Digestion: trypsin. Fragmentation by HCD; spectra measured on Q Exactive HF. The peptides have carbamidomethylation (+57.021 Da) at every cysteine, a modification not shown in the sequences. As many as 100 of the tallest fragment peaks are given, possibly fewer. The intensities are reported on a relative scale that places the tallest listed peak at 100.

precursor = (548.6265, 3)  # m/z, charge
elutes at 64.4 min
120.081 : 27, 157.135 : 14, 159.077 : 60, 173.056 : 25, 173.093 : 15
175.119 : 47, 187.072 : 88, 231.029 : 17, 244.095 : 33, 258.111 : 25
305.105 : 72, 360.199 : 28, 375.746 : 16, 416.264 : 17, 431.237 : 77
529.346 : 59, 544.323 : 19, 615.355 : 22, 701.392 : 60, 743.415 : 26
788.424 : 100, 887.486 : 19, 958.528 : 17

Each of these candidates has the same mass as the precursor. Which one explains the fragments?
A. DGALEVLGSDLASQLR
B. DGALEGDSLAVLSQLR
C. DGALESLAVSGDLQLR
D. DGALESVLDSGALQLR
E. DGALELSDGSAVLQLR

C, i.e. DGALESLAVSGDLQLR. Matched fragment ions of the b and y series: 4 for A, 4 for B, 9 for C, 5 for D and 6 for E.

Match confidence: firm, 99%
Identified fragments: 173.056 -> b2, 175.119 -> y1, 244.095 -> b3, 416.264 -> y3, 529.346 -> y4, 701.392 -> y6, 788.424 -> y7, 887.486 -> y8, 958.528 -> y9